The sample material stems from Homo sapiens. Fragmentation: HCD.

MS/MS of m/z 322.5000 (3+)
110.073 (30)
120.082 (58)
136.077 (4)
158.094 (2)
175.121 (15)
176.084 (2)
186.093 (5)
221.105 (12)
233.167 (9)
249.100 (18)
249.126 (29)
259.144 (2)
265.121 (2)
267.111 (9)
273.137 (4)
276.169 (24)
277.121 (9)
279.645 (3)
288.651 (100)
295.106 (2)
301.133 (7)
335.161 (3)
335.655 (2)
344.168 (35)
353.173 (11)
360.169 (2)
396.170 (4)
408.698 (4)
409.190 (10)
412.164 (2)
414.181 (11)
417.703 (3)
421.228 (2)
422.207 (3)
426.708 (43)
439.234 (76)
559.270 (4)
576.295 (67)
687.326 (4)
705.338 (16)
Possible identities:
1. LFEHYTR	99%
Mods: none
Elemental formula: C45H64N12O12
Calculated monoisotopic mass: 964.4767 Da
Explained intensity: 93%
Source protein: Cytosol aminopeptidase (LAP3, P28838)
Precursor neutral mass: 964.478 Da
Interpreted peaks: 110.073 Imm-H, 120.082 Imm-F, 136.077 Imm-Y, 158.094 y1-NH3, 175.121 y1, 233.167 a2, 249.100 int(EH-H2O), 249.126 int(FE-CO), 259.144 y2-NH3, 265.121 int(YT), 267.111 int(EH), 273.137 int(HY-CO), 276.169 y2, 277.121 int(FE), 279.645 y4-H2O++, 288.651 y4++, 301.133 int(HY), 344.168 y5-H2O++, 353.173 y5++, 396.170 int(FEH-H2O), 414.181 int(FEH), 417.703 y6-H2O++, 421.228 y3-H2O, 422.207 y3-NH3, 426.708 y6++, 439.234 y3, 559.270 y4-NH3, 576.295 y4, 687.326 y5-H2O, 705.338 y5